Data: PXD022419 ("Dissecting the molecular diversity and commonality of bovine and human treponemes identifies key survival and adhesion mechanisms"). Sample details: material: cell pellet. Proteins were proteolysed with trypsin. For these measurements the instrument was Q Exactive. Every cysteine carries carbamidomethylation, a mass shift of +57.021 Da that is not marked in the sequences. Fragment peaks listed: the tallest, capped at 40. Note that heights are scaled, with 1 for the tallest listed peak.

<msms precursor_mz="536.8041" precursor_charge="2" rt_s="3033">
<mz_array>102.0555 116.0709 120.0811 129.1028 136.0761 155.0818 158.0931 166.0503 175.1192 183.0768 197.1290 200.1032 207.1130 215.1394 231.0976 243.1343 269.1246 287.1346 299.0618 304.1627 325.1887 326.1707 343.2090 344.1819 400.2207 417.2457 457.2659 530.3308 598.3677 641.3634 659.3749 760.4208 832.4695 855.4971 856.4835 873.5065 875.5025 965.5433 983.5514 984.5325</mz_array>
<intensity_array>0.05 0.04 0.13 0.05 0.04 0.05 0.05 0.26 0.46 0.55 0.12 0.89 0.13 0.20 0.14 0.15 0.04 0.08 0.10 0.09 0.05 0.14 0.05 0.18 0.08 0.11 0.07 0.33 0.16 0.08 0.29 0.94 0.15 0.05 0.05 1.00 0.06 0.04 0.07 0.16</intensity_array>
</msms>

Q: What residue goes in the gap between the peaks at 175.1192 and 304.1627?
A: The gap amounts to 129.0435; the matching residue is glutamate (E) at residue mass 129.0426.

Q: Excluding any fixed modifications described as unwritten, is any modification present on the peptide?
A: Modifications to report: none.

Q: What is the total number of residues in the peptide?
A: Length: 9 residues.

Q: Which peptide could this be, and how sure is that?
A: AQLTELLER, almost certain, 99%

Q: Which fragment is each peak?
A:
immonium E	102.06
y1-NH3	158.09
y1	175.12
b2-NH3	183.08
internal LT-H2O	197.13
b2	200.10
internal LT	215.14
internal TE	231.10
internal EL	243.13
y2-NH3	287.13
y2	304.16
internal LTE-H2O	326.17
internal LTE	344.18
y3-NH3	400.22
y3	417.25
internal LTEL	457.27
y4	530.33
y5-H2O	641.36
y5	659.37
y6	760.42
y7-H2O	855.50
y7-NH3	856.48
y7	873.51
y8-H2O	983.55
y8-NH3	984.53

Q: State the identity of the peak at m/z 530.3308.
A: m/z 530.3308: y4, the last 4 residues (LLER), charge 1+.